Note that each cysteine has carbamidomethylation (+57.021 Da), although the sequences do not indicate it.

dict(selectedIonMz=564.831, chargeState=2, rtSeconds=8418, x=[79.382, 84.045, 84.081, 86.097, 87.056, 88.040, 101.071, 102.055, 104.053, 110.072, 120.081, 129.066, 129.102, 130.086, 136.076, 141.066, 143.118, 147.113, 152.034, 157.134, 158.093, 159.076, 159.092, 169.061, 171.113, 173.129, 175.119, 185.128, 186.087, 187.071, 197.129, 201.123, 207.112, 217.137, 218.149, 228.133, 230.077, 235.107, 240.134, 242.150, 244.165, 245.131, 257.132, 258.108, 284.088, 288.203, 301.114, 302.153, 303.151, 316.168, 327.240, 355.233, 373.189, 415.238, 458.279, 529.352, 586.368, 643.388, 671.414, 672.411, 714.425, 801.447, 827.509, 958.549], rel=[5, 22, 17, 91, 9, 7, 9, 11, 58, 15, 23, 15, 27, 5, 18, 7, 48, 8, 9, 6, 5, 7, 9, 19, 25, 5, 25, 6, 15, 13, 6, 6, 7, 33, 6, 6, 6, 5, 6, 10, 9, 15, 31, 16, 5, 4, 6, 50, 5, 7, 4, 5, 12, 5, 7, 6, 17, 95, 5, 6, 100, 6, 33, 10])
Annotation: 86.097 (immonium L/I), 101.071 (int AG-CO), 104.053 (immonium M), 129.066 (int AG), 143.118 (a2), 157.134 (int LA-CO), 158.093 (y1-NH3), 171.113 (b2), 175.119 (y1), 185.128 (int LA), 186.087 (int AGG), 217.137 (int IM-CO), 242.150 (int LAG), 245.131 (int IM), 288.203 (y2), 302.153 (b3), 316.168 (int MLA), 355.233 (int GALL), 373.189 (int MLAG), 415.238 (b4), 586.368 (y6), 643.388 (y7), 714.425 (y8), 827.509 (y9), 958.549 (y10)
Candidates, best first:
  GIMLAGGGALLR - 99%
Mods: none; Elemental formula: C49H89N15O13S; Bond coverage: 7 of 11; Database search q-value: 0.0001; Measured neutral mass: 1127.647 Da; Residues whose order the peaks leave open: G1-I2, G7-L10

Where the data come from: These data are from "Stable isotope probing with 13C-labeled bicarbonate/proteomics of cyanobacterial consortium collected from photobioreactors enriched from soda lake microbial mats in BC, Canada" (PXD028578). Stable isotope probing with 13C-bicarbonate combined with metaproteomics was used to follow carbon transfer from the cyanobacterium Candidatus Phormidium alkaliphilum to heterotrophic members of an alkaliphilic soda-lake consortium. Cultures from a stirred photobioreactor received 2% 13C bicarbonate under a 16:8 h light:dark cycle. Samples were taken initially and at the end of each day and night over two days. Sample conditions: organism: cyanobacterial consortium (Candidatus Phormidium alkaliphilum with heterotrophic bacteria); material: cell pellet; treatment: 13C-bicarbonate (2% 13C); setting: stirred photobioreactor, 16:8 h light:dark. Peptides were produced with trypsin as the protease. MS/MS on Q Exactive, fragmentation by HCD.